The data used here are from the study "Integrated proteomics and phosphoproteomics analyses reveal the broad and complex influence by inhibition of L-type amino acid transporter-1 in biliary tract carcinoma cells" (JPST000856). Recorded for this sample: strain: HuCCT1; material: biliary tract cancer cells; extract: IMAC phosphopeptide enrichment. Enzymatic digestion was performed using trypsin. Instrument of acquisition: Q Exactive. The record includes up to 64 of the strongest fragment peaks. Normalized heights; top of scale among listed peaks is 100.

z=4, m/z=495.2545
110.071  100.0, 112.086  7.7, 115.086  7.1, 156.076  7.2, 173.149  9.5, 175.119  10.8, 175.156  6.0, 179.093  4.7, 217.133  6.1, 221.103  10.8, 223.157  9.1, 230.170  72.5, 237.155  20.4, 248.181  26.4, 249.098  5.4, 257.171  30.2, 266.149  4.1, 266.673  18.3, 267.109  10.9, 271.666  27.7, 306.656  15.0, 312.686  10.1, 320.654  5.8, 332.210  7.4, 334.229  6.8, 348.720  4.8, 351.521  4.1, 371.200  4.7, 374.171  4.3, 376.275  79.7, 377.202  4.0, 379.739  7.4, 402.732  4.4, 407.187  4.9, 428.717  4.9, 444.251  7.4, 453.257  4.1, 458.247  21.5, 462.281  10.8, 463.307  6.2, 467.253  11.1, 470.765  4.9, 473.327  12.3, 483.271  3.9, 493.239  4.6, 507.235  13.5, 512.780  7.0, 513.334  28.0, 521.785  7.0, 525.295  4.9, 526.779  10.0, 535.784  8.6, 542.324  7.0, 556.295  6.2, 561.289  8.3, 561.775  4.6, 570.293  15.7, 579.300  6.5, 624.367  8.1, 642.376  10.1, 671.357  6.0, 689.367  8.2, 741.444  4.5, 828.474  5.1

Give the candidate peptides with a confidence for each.
[TMT6plex]-SRS[Phospho]PFEHSVEHK[TMT6plex] - 98%

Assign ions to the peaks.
{"110.071": "Imm-H", "376.275": "y1", "230.170": "whole tag", "257.171": "y2²⁺", "513.334": "y2", "271.666": "b3-H3PO4²⁺", "458.247": "b6-H3PO4²⁺", "237.155": "b2²⁺", "570.293": "b8-H3PO4²⁺", "507.235": "b6²⁺", "267.109": "internal-EH", "312.686": "y3-H2O²⁺", "642.376": "y3", "526.779": "b7-H3PO4²⁺", "624.367": "y3-H2O", "112.086": "Imm-R-NH3", "542.324": "b3-H3PO4", "320.654": "b3²⁺", "249.098": "internal-EH-H2O", "828.474": "y5", "741.444": "y4", "374.171": "internal-PFE", "483.271": "y6²⁺"}

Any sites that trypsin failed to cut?
The count is 1, after R2.

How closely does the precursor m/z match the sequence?
The mass error is +0.7 ppm, as the calculated m/z is 495.2542.